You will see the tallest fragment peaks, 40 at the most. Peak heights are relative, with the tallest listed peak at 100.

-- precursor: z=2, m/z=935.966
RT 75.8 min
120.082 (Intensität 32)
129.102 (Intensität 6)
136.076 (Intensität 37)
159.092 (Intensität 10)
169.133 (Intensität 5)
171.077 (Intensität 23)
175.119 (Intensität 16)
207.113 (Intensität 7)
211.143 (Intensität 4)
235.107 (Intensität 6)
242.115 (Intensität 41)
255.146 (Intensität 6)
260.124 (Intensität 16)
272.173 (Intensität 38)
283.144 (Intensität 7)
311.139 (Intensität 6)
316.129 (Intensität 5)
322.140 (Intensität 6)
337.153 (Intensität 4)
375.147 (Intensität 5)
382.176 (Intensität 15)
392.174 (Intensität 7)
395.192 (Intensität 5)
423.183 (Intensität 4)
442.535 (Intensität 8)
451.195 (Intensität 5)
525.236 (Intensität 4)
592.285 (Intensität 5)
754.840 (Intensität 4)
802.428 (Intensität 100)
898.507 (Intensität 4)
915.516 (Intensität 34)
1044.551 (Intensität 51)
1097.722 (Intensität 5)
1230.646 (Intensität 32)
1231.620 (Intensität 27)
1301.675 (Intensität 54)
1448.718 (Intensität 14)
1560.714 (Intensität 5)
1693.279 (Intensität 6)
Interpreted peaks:
mz,ion
175.119,y(1) +R
392.174,y(3) +GC(cam)
592.285,y(5) +SI
802.428,y(7) +PL
915.516,y(8) +I
1044.551,y(9) +E
1230.646,y(10) +W
1301.675,y(11) +A
1448.718,y(12) +F
260.124,b(3) +TSA
423.183,b(4) +Y
375.147,y(3)-17
171.077,b(2)-18
242.115,b(3)-18
395.192,a(4)
207.113,int(AY-28)
211.143,int(IP)
235.107,int(AY)
283.144,int(YF-28)
311.139,int(YF)
316.129,int(WE)
322.140,int(SAY)
382.176,int(AYF)
120.082,imm F
136.076,imm Y
159.092,imm W
Candidates, best first:
- TSAYFAWEIPLSIGC(cam)R [0.99]
Molecular formula: C86H127N21O24S
Calculated monoisotopic mass: 1869.9084 Da
Matched intensity: 81%
Bond coverage: 10 of 15

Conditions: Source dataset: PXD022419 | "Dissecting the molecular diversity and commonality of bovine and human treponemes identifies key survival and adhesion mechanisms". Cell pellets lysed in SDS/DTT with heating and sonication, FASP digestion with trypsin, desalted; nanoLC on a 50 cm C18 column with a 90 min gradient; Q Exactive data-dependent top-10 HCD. Protease for the digest: trypsin. The instrument used was Q Exactive.